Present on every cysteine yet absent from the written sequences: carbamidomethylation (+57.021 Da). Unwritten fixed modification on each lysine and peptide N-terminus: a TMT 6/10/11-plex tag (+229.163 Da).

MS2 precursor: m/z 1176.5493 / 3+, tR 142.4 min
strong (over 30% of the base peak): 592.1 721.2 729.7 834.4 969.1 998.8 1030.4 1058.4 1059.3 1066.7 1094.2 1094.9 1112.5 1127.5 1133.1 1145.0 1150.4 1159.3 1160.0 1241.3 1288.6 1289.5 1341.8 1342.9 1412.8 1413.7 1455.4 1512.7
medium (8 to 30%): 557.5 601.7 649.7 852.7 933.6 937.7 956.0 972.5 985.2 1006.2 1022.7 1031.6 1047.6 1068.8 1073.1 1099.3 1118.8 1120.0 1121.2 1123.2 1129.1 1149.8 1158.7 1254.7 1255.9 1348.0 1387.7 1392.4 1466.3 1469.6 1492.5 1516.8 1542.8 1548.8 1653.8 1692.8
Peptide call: SAAVM[+15.9949]GFDMSVAGPSGPGFEVEPEVLEECQR (0.45); SAAVMGFDM[+15.9949]SVAGPSGPGFEVEPEVLEECQR (0.40)
Positional isomers that this scan does not fully resolve.
Protein match: ornithine carbamoyltransferase (PAPYR_1385, A0ABQ8UXT3)
Location: 168-198
Observed mass: 3526.626 Da
Annotation (first sequence):
m/z 592.1: y4+
m/z 721.2: y5+ +E
m/z 834.4: y6+ +L
m/z 933.6: y7+ +V
m/z 1288.6: y10+ +EPE
m/z 1387.7: y11+ +V
m/z 1516.8: y12+ +E
m/z 1030.4: y18++
m/z 1058.4: y19++ +G
m/z 1094.2: y20++ +A
m/z 1341.8: b11+
m/z 1412.8: b12+ +A
m/z 1469.6: b13+ +G
m/z 1653.8: b15+ +PS
m/z 1348.0: b25++
m/z 972.5: y17-H2O++
m/z 1548.8: b14-H2O+
m/z 1692.8: b16-H2O+
m/z 1289.5: y10+ isotope
m/z 1342.9: b11+ isotope
m/z 1413.7: b12+ isotope

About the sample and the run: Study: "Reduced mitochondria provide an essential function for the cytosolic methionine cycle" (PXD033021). Source organism: Paratrimastix pyriformis. Sample conditions: material: cells; tmt channels: differential centrifugation subcellular fractions (LOPIT). The proteins underwent trypsin digestion. Acquired on Orbitrap Fusion with CID. MS2 resolution: low (0.5 m/z tolerance).